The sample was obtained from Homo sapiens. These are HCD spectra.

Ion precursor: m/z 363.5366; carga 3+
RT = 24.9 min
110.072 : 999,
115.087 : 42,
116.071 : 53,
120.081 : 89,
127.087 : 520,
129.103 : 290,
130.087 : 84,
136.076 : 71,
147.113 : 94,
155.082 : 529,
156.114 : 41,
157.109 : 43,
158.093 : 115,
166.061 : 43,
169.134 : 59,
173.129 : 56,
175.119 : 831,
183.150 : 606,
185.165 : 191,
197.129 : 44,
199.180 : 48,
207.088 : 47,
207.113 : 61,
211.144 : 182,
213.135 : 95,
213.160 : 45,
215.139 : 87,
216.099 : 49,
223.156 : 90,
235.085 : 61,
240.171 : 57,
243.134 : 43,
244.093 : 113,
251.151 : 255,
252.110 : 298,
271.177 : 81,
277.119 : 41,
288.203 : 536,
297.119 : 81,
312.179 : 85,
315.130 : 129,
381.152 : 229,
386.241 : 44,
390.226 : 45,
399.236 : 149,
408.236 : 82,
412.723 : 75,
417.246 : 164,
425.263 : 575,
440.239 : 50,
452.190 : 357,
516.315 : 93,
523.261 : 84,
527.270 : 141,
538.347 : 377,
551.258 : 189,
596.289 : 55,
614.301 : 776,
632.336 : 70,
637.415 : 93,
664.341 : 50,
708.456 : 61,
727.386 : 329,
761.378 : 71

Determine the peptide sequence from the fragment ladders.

Neutral precursor mass: 1087.588 Da, from m/z 363.5366 at charge 3+.

Reading from the C-terminal end, the y series starts at water plus a proton (19.018):
y1 175.119: +156.101 = R
y2 288.203: +113.084 = L/I
y3 425.263: +137.060 = H
y4 538.347: +113.084 = L/I
y5 637.415: +99.068 = V
y6 708.456: +71.041 = A
The gap from the last y ion to the whole peptide (MH+) is 380.14, which corresponds to a stretch that the mass alone does not identify

The b series goes from the N-terminus, and its starting value is a proton (1.007):
b2 252.110: +251.103 = a gap that could be H + N
b3 381.152: +129.042 = E
b4 452.190: +71.038 = A
b5 551.258: +99.068 = V
b6 664.341: +113.083 = L/I
Beyond the last b ion, up to the whole peptide (MH+, less water): 406.24 = a stretch that the mass alone does not identify

From these steps alone: <251.103>EAVLHLR. Read L as L or I.

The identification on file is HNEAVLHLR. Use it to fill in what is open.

251.103 = HN (calculated 251.102)
Total: 1087.589 Da calculated, 1087.588 Da from the precursor.

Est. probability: 0.99
Fragment annotation: 110.072 -> immonium H; 157.109 -> y1-H2O+; 158.093 -> y1-NH3+; 175.119 -> y1+; 185.165 -> VL-CO internal; 213.135 -> y3++; 213.160 -> VL internal; 216.099 -> NE-CO internal; 223.156 -> LH-CO internal; 235.085 -> b2-NH3+; 244.093 -> NE internal; 251.151 -> LH internal; 252.110 -> b2+; 271.177 -> y2-NH3+; 288.203 -> y2+; 297.119 -> NEA-H2O internal; 315.130 -> NEA internal; 381.152 -> b3+; 408.236 -> y3-NH3+; 425.263 -> y3+; 452.190 -> b4+; 523.261 -> a5+; 538.347 -> y4+; 551.258 -> b5+; 637.415 -> y5+; 664.341 -> b6+; 708.456 -> y6+